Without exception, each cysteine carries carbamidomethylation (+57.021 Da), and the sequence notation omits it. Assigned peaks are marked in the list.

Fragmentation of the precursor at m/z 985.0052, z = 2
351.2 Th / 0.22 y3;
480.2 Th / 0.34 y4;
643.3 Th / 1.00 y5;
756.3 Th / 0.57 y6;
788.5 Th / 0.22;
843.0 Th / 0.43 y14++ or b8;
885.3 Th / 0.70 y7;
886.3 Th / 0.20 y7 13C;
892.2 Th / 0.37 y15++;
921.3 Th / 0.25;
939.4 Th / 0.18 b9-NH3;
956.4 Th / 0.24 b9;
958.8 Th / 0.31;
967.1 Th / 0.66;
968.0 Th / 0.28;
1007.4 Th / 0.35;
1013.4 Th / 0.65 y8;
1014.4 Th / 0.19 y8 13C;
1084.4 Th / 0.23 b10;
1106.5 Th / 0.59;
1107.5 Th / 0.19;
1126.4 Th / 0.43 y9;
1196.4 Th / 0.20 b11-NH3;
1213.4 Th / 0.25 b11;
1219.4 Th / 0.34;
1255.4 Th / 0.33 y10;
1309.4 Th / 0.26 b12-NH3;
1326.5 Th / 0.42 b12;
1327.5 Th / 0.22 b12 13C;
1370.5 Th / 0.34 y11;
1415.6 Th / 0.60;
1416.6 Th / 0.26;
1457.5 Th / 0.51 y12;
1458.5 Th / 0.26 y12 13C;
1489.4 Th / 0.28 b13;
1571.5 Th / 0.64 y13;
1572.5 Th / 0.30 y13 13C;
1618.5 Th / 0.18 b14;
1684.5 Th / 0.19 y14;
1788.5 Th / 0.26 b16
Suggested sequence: GQVLNSDELQELYEGLR(+6.02)
Probability correct: 0.99
Formula: C78[13C]6H135N23O31; Monoisotopic mass: 1967.9896 Da; Precursor error: +3.2 ppm; Cleavages seen: 14 of 16; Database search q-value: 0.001; Protein match: Pyridoxal kinase (PDXK, O00764); Residues: 54-70; Neutral mass: 1967.996 Da; Order not fixed by the main ion series: G1-Q2, G15-L16

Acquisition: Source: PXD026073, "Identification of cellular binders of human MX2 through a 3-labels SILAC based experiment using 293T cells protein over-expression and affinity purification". The biological material was derived from Homo sapiens. Experimental condition: strain: 293T; material: cell lysate; extract: streptavidin affinity purification. The digest was prepared with trypsin. The peptides were measured on LTQ Orbitrap Velos. Low-resolution MS/MS; allow 0.5 m/z on fragment masses.